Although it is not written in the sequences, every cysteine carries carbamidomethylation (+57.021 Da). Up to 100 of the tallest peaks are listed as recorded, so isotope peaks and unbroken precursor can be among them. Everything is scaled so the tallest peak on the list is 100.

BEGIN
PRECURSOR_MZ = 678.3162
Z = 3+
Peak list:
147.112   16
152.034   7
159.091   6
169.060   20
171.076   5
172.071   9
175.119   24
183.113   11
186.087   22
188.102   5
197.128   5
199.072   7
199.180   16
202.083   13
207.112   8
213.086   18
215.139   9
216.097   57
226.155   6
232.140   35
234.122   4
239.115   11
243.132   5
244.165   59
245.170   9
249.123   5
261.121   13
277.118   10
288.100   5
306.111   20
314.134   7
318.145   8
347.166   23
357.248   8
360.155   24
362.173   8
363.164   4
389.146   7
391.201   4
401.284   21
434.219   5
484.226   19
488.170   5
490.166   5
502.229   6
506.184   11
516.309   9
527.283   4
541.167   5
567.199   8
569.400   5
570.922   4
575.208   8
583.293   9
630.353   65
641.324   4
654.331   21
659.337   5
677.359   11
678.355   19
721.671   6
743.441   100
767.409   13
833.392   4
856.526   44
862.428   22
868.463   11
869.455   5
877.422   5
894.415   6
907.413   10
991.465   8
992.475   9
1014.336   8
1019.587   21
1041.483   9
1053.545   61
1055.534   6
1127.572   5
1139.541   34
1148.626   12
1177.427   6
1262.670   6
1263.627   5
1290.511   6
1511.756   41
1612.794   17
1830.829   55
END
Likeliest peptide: GQQCCHNEYLLNDILR, probability 0.99
Mods: only the fixed ones
Chemical formula: C84H133N27O28S2
Matched intensity: 32%
Precursor neutral mass: 2031.927 Da
Order taken from the database: G1-Q2, Q3-H6
Peak identities:
175.12 → y1+
401.28 → y3+
516.31 → y4+
630.35 → y5+
743.44 → y6+
856.53 → y7+
1019.59 → y8+
1148.63 → y9+
1262.67 → y10+
186.09 → b2+
1014.34 → b8+
1177.43 → b9+
1290.51 → b10+
1830.83 → y14-NH3+
169.06 → b2-NH3+

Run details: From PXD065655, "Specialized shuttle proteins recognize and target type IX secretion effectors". Derived from Flavobacterium johnsoniae. Experimental condition: strain: CJ1827 (streptomycin-resistant derivative of ATCC 17061); material: cell lysate; medium: Casitone Yeast Extract (CYE); extract: anti-GFP co-immunoprecipitation after DSSO cross-linking. The protease here was trypsin. Source instrument: Q Exactive Plus. Note that fragments of known charge are reported as if singly charged.